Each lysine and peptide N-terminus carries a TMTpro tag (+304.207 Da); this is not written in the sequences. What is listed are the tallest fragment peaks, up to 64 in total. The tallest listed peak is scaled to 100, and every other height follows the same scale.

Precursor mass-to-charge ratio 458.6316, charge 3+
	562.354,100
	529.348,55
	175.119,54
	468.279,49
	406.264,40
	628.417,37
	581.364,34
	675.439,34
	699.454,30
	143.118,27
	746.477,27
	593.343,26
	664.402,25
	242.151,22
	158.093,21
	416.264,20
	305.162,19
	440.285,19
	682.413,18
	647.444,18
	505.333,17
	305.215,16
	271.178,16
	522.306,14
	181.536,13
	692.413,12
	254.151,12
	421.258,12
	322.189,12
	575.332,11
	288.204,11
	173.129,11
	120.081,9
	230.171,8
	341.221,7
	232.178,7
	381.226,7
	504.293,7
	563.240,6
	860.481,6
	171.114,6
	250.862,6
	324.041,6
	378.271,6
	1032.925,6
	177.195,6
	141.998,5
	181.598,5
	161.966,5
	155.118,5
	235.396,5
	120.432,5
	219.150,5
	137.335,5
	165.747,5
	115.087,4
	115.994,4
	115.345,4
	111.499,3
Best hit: TVGLAVLQLR (prob. 99%)
Monoisotopic mass: 1372.8727 Da
Matched intensity: 57%
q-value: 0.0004
Protein match: Protein unc-13 homolog A (Unc13a, Q4KUS2)
Location: 1641-1650
Species: Mus musculus
Precursor neutral mass: 1372.873 Da
Identified fragments: 143.118 [GL-CO internal], 158.093 [y_1-NH3], 171.114 [GL internal], 175.119 [y_1], 242.151 [LQ internal], 271.178 [y_2-NH3], 288.204 [y_2], 305.215 [cleaved tag], 341.221 [VLQ internal], 378.271 [a_1], 406.264 [b_1], 416.264 [y_3], 505.333 [b_2], 529.348 [y_4], 562.354 [b_3], 628.417 [y_5], 647.444 [a_4], 675.439 [b_4], 699.454 [y_6], 746.477 [b_5]

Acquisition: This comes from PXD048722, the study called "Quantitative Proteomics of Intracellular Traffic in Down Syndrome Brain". The sample analysed here came from Mus musculus. Recorded for this sample: strain: Ts65Dn x B6C3F1 offspring; material: cerebral cortex synaptic fraction; extract: Triton-insoluble synaptic fraction. The proteins had been digested by trypsin. What were the spectra measured on? Orbitrap Fusion.